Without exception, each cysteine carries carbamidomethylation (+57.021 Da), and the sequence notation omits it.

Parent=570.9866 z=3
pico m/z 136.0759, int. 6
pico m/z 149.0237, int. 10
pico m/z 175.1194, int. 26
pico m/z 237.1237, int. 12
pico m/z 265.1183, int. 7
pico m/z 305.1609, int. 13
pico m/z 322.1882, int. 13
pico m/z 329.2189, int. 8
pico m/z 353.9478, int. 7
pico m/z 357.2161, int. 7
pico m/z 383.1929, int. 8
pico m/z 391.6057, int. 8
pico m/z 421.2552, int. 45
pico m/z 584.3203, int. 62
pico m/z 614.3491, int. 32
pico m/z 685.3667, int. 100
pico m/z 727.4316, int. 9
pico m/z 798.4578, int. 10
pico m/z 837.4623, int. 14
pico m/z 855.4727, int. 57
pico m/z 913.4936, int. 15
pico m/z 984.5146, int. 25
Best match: TKVDGLLEGLTYVFR (0.99)
Mods: none; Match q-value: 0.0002; From protein: Titin (Ttn, A2ASS6)
Identified fragments:
y1+: 175.1194
y2+: 322.1882
y3+: 421.2552
y4+: 584.3203
y5+: 685.3667
y6+: 798.4578
y7+: 855.4727
y8+: 984.5146
b3+: 329.2189
b6+: 614.3491
b7+: 727.4316
b9+: 913.4936
y2-NH3+: 305.1609
y7-H2O+: 837.4623
internal-TY-CO: 237.1237
internal-TY: 265.1183
imm Y: 136.0759

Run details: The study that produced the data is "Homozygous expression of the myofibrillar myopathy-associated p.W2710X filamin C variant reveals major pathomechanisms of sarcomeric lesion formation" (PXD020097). The sample comes from Mus musculus. Recorded for this sample: material: soleus muscle fiber sarcoplasm, laser-microdissected; extract: tryptic digest. The protein sample was treated with trypsin for digestion. Spectra were acquired on Q Exactive.